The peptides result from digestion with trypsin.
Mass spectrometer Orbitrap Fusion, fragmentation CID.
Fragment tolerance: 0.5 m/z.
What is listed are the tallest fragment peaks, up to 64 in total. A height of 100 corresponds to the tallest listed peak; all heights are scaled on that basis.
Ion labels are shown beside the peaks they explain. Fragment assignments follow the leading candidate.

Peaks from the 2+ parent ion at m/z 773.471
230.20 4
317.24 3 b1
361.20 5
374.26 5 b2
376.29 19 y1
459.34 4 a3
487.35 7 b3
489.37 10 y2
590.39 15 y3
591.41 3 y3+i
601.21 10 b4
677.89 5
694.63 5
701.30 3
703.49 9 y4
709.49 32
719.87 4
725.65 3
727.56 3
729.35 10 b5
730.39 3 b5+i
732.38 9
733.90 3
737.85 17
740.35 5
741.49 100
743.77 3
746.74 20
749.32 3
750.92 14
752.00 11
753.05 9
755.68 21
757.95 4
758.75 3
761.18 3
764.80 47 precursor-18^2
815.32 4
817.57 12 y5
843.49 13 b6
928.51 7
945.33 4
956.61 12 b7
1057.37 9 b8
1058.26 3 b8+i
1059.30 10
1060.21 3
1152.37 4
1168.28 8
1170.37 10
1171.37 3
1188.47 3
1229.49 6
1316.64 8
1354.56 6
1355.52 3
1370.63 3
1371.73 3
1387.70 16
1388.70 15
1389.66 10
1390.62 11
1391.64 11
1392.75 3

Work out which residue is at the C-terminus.
Lysine, written K.

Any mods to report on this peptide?
Yes. Present: a TMT 6/10/11-plex tag on the N-terminus and a TMT 6/10/11-plex tag on K10.

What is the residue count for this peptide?
10 residues.

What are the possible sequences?
(+229.16)-SGLNQNLTLK(+229.16)
Confidence in the match: 0.99